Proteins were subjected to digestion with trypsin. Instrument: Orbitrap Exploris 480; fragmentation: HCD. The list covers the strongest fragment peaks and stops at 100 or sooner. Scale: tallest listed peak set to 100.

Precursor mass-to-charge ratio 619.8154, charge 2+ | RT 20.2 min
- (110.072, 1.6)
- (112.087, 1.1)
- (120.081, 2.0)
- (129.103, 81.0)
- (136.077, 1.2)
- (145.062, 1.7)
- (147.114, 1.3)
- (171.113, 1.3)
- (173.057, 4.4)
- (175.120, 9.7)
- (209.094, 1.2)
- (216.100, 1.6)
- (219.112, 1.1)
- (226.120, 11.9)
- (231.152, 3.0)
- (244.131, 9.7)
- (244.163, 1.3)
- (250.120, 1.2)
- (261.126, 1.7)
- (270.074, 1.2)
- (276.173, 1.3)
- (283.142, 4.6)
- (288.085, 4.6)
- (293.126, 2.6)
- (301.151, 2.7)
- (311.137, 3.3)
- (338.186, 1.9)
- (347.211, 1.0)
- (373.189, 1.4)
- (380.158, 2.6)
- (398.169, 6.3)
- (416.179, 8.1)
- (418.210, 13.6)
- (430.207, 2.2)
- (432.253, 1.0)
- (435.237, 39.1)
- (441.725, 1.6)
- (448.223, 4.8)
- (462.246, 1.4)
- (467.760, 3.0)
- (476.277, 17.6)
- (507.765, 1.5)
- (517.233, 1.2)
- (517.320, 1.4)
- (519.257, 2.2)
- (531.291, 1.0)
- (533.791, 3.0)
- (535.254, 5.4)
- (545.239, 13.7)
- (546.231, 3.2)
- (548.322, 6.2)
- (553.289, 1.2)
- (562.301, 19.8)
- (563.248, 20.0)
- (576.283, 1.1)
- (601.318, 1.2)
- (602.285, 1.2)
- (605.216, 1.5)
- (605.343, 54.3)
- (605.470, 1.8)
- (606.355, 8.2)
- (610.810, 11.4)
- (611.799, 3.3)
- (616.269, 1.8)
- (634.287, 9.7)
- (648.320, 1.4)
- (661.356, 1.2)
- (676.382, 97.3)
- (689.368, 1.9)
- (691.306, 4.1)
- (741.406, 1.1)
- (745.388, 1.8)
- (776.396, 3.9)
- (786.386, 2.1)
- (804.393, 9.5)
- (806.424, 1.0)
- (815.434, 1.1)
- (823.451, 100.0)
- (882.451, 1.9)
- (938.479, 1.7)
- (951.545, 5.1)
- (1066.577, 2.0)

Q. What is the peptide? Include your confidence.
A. DGDKFAGIPYR (99%)

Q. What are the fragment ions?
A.
823.451	y7
676.382	y6
605.343	y5
435.237	y3
563.248	b5
562.301	y10(2+)
476.277	y8(2+)
545.239	b5-18
418.210	y3-17
610.810	p-18(2+)
634.287	b6
175.120	y1
244.131	int. DK
804.393	b8
416.179	b4
398.169	b4-18
548.322	y4
535.254	a5
951.545	y8
448.223	int. GDKF
288.085	b3
173.057	b2
691.306	b7
776.396	a8
467.760	y8-17(2+)
533.791	y9(2+)
301.151	int. GDK
786.386	b8-18
1066.577	y9
120.081	imm(F)
338.186	y2
261.126	int. PY
145.062	a2
276.173	int. KF
171.113	int. GI
136.077	imm(Y)
270.074	b3-18
112.087	imm(R-17)
219.112	int. FA
347.211	int. KFA
806.424	y7-17
531.291	y4-17

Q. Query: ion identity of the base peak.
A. The m/z 823.451 peak is y7, meaning the last 7 residues (FAGIPYR), charge 1+.

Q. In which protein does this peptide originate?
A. Flavin reductase like domain protein (DEACI_0787, A0A8S0WQR3), residues 169 to 179.

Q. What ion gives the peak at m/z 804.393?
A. For m/z 804.393, the assignment is b8: the first 8 residues (DGDKFAGI), charge 1+.

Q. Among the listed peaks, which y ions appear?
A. y1, y2, y3, y4, y5, y6, y7, y8, y9 and y10.